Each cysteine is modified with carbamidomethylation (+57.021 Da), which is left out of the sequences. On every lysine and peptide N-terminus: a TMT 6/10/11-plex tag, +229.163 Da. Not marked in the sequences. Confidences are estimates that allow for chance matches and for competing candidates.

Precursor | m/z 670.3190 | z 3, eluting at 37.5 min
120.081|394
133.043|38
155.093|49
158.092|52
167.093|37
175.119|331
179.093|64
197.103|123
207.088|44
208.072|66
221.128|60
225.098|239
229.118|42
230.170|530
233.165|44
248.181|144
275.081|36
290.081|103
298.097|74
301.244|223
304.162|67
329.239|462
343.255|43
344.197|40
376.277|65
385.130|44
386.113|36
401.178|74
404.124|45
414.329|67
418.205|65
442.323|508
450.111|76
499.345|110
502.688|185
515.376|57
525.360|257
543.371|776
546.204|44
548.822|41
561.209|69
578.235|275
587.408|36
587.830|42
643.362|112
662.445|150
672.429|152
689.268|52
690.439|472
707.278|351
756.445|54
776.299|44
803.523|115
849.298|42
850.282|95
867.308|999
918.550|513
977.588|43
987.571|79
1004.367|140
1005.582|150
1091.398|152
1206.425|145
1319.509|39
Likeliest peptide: VLTFLDSHCECNER (prob. 99%)
Modifications: only the fixed ones
Chemical formula: C81[13C]4H134N23[15N]O28S2
Calculated monoisotopic mass: 2007.9345 Da
Precursor error: +0.3 ppm
Intensity explained: 90%
Bonds covered: 13 of 13
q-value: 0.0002
From protein: Polypeptide N-acetylgalactosaminyltransferase (Galnt2, D3ZFD2)
Location: 296-309
Measured neutral mass: 2007.935 Da
Fragment assignments: {"y1": 175.119, "y2": 304.162, "y3": 418.205, "y4": 578.235, "y5": 707.278, "y6": 867.308, "y7": 1004.367, "y7++": 502.688, "y8": 1091.398, "y8++": 546.204, "y9": 1206.425, "y10": 1319.509, "b1": 329.239, "b2": 442.323, "b3": 543.371, "b4": 690.439, "b5": 803.523, "b6": 918.550, "b7": 1005.582, "y1-NH3": 158.092, "y3-NH3": 401.178, "y4-NH3": 561.209, "y5-H2O": 689.268, "y6-H2O": 849.298, "y6-NH3": 850.282, "b3-H2O": 525.360, "b4-H2O": 672.429, "b7-H2O": 987.571, "a1": 301.244, "a2": 414.329, "a3": 515.376, "a4": 662.445, "a7": 977.588, "internal SH-CO": 197.103, "internal SH-H2O": 207.088, "internal SH": 225.098, "internal LD": 229.118, "internal CN": 275.081, "internal CE": 290.081, "internal HC": 298.097, "internal SHC": 385.130, "internal ECN-H2O": 386.113, "internal ECN": 404.124, "internal CEC": 450.111, "imm. F": 120.081, "imm. C(cam)": 133.043, "tag ion": 230.170}

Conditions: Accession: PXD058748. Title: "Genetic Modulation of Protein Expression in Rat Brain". Species: Rattus norvegicus. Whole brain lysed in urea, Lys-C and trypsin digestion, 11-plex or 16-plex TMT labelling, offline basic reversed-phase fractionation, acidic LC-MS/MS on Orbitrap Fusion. Sample conditions: material: whole brain. Protease used: trypsin. These are HCD spectra acquired on Orbitrap Fusion.